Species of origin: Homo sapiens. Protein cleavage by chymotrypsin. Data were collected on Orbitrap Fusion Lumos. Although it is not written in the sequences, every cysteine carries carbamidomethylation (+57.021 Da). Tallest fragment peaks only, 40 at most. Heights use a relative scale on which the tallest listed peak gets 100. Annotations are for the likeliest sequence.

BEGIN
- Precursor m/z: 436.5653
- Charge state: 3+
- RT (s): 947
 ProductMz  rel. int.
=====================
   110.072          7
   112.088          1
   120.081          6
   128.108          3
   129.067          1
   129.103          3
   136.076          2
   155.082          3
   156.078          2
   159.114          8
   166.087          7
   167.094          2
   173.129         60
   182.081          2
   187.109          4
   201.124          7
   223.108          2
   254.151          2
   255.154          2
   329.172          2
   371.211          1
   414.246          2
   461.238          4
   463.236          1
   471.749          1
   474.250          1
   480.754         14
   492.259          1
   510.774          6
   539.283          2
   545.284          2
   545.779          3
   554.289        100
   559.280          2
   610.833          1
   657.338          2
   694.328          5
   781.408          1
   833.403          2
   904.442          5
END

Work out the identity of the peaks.
166.087 y1+ +F; 223.108 y2+ +G; 694.328 y8+; 461.238 y10++ +AR; 510.774 y11++ +V; 554.289 y12++ +S; 610.833 y13++ +I; 201.124 b2+ +SI; 833.403 y9-NH3+; 904.442 y10-NH3+; 545.284 y12-H2O++; 545.779 y12-NH3++; 173.129 a2+; 159.114 internal SV-CO; 187.109 internal SV; 414.246 internal SVAR; 112.088 immonium R-NH3; 120.081 immonium F

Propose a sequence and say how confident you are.
SISVARGGGRGSGF
Certainty: firm

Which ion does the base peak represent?
m/z 554.289 is assigned as y12++, that is, the last 12 residues (SVARGGGRGSGF), charge 2+.